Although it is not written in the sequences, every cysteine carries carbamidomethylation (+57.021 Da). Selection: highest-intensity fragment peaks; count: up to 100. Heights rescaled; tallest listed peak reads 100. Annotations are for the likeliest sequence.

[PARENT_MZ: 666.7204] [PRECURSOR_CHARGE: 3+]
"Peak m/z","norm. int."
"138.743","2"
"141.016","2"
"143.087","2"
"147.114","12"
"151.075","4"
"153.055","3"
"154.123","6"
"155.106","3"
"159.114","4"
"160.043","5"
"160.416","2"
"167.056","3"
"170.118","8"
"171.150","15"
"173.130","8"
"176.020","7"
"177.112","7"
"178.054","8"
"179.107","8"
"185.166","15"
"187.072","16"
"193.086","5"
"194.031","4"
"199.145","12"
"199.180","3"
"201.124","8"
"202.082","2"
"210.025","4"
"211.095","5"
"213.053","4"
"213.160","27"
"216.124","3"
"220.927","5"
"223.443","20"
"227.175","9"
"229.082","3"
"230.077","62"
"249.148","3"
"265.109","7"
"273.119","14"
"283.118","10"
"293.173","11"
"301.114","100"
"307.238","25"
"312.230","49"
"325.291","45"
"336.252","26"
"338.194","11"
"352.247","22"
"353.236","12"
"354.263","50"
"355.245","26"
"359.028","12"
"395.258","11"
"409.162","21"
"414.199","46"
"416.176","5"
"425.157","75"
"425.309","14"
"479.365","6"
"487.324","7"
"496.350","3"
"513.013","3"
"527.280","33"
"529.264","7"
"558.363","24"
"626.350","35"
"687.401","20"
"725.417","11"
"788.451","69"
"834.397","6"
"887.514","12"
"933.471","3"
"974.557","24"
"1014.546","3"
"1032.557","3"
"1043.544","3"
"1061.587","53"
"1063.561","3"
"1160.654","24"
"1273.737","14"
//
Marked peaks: 147.114 y(1) +K | 487.324 y(4) +NII | 558.363 y(5) +A | 687.401 y(6) +E | 788.451 y(7) +T | 887.514 y(8) +V | 974.557 y(9) +S | 1061.587 y(10) +S | 1160.654 y(11) +V | 1273.737 y(12) +L | 230.077 b(2) +(+43.01)-GE | 301.114 b(3) +A | 414.199 b(4) +L | 527.280 b(5) +L | 626.350 b(6) +V | 725.417 b(7) +V | 202.082 a(2) | 273.119 a(3) | 171.150 internal VV-CO | 173.130 internal VT-CO | 185.166 internal LV-CO | 199.145 internal VV | 199.180 internal LL-CO | 201.124 internal VT | 213.160 internal LV | 227.175 internal LL | 312.230 internal LVV | 416.176 internal TEAN | 425.309 internal LLVV
Candidate: (+43.01)-GEALLVVLVSSVTEANIIK
Assignment confidence: good, 90%
Theoretical neutral mass: 1997.1409 Da; Error: -0.7 ppm; Cleavages seen: 15 of 18; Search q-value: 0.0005; Taxon: Saccharomyces cerevisiae; Order not shown by the fragments: G1-E2, N16-I18

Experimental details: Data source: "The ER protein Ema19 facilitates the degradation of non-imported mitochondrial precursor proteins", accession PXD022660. Species listed for the study: Chlamydomonas reinhardtii and Saccharomyces cerevisiae. Sample conditions: material: cell lysate; medium: full medium with 2% glucose; extract: GFP-Trap co-immunoprecipitation, on-bead tryptic digest. Cleavage enzyme: trypsin. The instrument was Q Exactive HF. Fragment peaks have been charge-reduced to 1+ wherever their charge could be determined.